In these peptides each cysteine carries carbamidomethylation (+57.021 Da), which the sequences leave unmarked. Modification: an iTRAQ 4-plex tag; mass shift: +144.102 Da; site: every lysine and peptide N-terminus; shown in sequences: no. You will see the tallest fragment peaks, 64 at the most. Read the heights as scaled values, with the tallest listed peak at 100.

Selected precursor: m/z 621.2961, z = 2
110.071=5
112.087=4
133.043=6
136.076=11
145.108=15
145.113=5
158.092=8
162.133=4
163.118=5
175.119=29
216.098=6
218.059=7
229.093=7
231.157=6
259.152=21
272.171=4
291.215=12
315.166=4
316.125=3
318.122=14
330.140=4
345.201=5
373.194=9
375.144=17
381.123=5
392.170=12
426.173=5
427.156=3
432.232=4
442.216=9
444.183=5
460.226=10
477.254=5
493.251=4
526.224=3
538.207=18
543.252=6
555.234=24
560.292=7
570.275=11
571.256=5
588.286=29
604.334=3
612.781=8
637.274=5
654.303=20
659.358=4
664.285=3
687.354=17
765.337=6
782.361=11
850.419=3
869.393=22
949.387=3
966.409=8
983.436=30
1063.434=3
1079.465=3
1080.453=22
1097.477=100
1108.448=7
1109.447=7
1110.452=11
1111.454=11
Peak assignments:
175.119	y1
392.170	y3
555.234	y4
654.303	y5
782.361	y6
869.393	y7
983.436	y8
259.152	b1
373.194	b2
460.226	b3
588.286	b4
687.354	b5
850.419	b6
158.092	y1-NH3
318.122	y2-NH3
375.144	y3-NH3
538.207	y4-NH3
637.274	y5-NH3
765.337	y6-NH3
966.409	y8-NH3
442.216	b3-H2O
570.275	b4-H2O
571.256	b4-NH3
231.157	a1
345.201	a2
432.232	a3
560.292	a4
659.358	a5
612.781	precursor-NH3 2+
216.098	SQ internal
218.059	GC internal
315.166	SQV internal
330.140	NSQ internal
381.123	YGC internal
112.087	immonium R-NH3
133.043	immonium C(cam)
136.076	immonium Y
145.108	cleaved tag
Candidates:
1. NNSQVYGCR (prob. 99%)
PTMs: only the fixed ones | Calculated monoisotopic mass: 1240.5741 Da | Precursor mass error: +2.9 ppm | Explained intensity: 64% | Backbone bonds with an ion: 7 of 8 | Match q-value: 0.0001 | From protein: Peroxisomal acyl-coenzyme A oxidase 3 (Acox3, Q9EPL9) | Residues: 548-556 | Protein's organism: Mus musculus | Measured neutral mass: 1240.578 Da | Residues whose order the peaks leave open: G7-C8

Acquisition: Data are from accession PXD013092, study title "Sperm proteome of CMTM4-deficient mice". The sample analysed here came from Mus musculus. The sample: material: sperm; itraq mix: Cmtm4 knockout and wild type. Protease for the digest: trypsin. Acquisition was done on Q Exactive.